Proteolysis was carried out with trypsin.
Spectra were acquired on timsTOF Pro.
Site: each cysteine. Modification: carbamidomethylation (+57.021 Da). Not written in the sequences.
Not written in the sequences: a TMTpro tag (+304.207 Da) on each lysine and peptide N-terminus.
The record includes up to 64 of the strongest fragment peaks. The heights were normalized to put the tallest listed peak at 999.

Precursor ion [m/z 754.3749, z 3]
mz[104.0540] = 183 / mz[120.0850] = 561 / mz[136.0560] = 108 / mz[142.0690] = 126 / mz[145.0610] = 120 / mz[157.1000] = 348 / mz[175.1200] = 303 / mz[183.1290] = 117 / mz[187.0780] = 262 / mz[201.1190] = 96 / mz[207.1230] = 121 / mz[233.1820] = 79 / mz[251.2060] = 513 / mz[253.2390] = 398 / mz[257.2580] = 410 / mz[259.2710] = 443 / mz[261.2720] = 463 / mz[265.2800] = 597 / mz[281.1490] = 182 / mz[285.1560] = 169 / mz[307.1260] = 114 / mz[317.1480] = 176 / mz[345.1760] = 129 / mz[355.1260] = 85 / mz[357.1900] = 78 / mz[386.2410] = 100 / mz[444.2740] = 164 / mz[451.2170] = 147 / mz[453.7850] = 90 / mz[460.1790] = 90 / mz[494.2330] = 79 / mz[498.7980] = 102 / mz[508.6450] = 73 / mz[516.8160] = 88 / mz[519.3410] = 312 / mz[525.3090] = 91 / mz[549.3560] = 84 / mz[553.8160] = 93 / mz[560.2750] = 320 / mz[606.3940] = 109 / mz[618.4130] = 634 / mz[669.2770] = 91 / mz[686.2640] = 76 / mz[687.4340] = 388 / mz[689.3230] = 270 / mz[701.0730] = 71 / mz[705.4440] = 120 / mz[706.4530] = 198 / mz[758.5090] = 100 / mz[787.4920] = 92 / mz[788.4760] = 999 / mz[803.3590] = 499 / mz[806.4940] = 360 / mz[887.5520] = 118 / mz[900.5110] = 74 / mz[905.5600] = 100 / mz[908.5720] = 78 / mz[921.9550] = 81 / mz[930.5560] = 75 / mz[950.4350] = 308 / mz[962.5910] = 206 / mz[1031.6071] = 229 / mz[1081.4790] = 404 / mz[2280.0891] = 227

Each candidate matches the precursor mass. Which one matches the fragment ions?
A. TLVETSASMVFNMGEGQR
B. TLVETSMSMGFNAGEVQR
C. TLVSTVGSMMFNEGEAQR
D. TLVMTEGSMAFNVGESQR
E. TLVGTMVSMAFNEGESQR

The peptide is TLVSTVGSMMFNEGEAQR (C). Ion matches (b and y): 3 for A, 3 for B, 12 for C, 3 for D and 3 for E.

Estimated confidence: 0.99
Explained peaks: 104.0540 immonium M | 145.0610 int(GS) | 175.1200 y1 | 345.1760 int(STVG) | 357.1900 y3-NH3 | 519.3410 b2 | 560.2750 y5 | 618.4130 b3 | 687.4340 b4-H2O | 689.3230 y6 | 705.4440 b4 | 788.4760 b5-H2O | 803.3590 y7 | 806.4940 b5 | 887.5520 b6-H2O | 905.5600 b6 | 950.4350 y8 | 962.5910 b7 | 1031.6071 b8-H2O | 1081.4790 y9